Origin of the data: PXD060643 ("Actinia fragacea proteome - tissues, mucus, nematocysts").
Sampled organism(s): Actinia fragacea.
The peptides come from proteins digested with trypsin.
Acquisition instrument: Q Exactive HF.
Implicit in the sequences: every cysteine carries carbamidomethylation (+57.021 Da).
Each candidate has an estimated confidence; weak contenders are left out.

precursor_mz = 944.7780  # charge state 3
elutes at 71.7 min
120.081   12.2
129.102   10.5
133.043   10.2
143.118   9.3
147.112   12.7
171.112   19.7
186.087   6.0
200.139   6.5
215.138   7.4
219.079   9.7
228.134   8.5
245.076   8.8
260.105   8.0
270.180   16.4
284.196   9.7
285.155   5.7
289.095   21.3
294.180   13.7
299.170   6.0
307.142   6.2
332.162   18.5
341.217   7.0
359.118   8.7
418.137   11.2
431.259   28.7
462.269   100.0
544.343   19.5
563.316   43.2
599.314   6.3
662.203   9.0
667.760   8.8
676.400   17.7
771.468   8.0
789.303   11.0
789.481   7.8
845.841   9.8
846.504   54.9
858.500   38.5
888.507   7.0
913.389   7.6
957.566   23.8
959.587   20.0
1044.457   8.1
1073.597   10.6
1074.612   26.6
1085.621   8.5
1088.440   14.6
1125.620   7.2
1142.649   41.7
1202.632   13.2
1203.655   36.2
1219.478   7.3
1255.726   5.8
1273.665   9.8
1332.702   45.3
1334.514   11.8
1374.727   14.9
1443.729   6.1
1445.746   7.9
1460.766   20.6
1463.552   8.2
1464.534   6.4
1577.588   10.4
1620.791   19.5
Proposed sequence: ITNDDREDEMDENLGQVSNIIGNLK, 0.99
Mods: none | Matched intensity: 37% | Cleavages seen: 14 of 24 | From protein: Synaptosomal-associated protein (LOC116295592, A0A6P8I3A1) | Measured neutral mass: 2831.312 Da
What each peak is: y1-H2O at 129.102 | y1 at 147.112 | b2 at 215.138 | IIG internal at 284.196 | NLG internal at 285.155 | LGQ internal at 299.170 | NII internal at 341.217 | DEN internal at 359.118 | y4 at 431.259 | y5 at 544.343 | y11-NH3++ at 563.316 | b11++ at 667.760 | y7 at 771.468 | b13++ at 789.303 | b14++ at 845.841 | y8 at 858.500 | y9 at 957.566 | y10 at 1085.621 | b9 at 1088.440 | y11-NH3 at 1125.620 | y11 at 1142.649 | b10 at 1219.478 | y12 at 1255.726 | b11 at 1334.514 | b12 at 1463.552 | b13 at 1577.588